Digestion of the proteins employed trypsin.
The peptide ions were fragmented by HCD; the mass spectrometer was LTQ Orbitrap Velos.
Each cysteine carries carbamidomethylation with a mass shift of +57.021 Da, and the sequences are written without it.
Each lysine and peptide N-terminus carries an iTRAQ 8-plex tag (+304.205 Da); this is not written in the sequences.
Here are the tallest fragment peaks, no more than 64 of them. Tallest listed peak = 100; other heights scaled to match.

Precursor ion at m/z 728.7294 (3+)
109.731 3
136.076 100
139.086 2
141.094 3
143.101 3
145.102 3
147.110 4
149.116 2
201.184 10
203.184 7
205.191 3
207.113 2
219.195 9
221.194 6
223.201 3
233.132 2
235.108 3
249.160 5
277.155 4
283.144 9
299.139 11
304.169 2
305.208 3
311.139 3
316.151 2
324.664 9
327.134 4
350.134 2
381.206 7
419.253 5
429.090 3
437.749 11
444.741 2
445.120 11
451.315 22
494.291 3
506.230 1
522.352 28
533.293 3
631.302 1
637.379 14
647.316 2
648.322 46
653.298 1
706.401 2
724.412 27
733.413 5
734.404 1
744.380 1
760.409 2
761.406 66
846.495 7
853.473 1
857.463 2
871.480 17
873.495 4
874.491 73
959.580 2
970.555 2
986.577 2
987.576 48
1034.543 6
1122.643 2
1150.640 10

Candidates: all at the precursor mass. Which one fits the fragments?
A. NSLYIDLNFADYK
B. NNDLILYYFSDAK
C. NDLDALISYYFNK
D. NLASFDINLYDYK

It is B, NNDLILYYFSDAK. The b and y ions that match come to 2 for A, 13 for B, 2 for C and 2 for D.

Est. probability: 99%
Assignments: imm(Y) 136.076, FS-CO internal 207.113, FS internal 235.108, LY-CO internal 249.160, LY internal 277.155, YF-CO internal 283.144, YY-CO internal 299.139, whole tag 305.208, YF internal 311.139, YY internal 327.134, FSD internal 350.134, b_1 419.253, y_1 451.315, y_2 522.352, b_2 533.293, b_3-NH3 631.302, y_3 637.379, b_3 648.322, y_4-H2O 706.401, y_4 724.412, a_4 733.413, a_4 13C 734.404, b_4-NH3 744.380, y_10-NH3(2+) 760.409, b_4 761.406, a_5 846.495, y_5-H2O 853.473, b_5-NH3 857.463, y_5 871.480, b_5 874.491, a_6 959.580, b_6-NH3 970.555, b_6 987.576, y_6 1034.543, a_7 1122.643, b_7 1150.640